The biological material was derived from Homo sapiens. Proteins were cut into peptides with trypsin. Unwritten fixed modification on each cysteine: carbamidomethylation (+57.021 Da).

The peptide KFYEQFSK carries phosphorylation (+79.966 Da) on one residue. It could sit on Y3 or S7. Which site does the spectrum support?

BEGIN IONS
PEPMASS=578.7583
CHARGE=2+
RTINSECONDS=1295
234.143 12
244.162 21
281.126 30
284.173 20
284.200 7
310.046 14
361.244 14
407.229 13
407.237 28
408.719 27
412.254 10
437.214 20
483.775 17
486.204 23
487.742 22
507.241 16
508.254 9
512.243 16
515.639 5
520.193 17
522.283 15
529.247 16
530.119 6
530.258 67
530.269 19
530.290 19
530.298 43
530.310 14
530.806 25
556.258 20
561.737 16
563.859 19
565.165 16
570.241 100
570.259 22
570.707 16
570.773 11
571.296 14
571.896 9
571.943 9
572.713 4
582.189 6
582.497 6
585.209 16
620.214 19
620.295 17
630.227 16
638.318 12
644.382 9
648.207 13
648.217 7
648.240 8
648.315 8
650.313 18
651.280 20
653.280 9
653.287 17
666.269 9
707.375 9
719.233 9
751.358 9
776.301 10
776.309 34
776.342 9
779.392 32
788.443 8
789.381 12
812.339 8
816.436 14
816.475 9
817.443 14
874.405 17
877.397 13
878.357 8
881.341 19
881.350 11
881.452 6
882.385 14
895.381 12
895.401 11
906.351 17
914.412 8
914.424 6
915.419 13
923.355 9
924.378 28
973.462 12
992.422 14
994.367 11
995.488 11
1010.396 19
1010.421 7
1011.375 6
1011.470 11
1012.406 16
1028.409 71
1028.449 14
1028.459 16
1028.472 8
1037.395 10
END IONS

Ion evidence (y2 at 234.143, y5 at 638.318 and b5 at 776.301) fits Y3, not S7. With the modification at Y3, the peptide reads KFY(ph)EQFSK.

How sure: near certain, 99%
Fragment ions:
* 234.143 = y2 +SK
* 638.318 = y5 +EQF
* 881.341 = y6 +Y(ph)
* 1028.409 = y7 +F
* 648.240 = b4
* 776.301 = b5 +Q
* 923.355 = b6 +F
* 1010.396 = b7 +S
* 620.295 = y5-H2O
* 1011.375 = y7-NH3
* 630.227 = b4-H2O
* 570.241 = prec-NH3 2+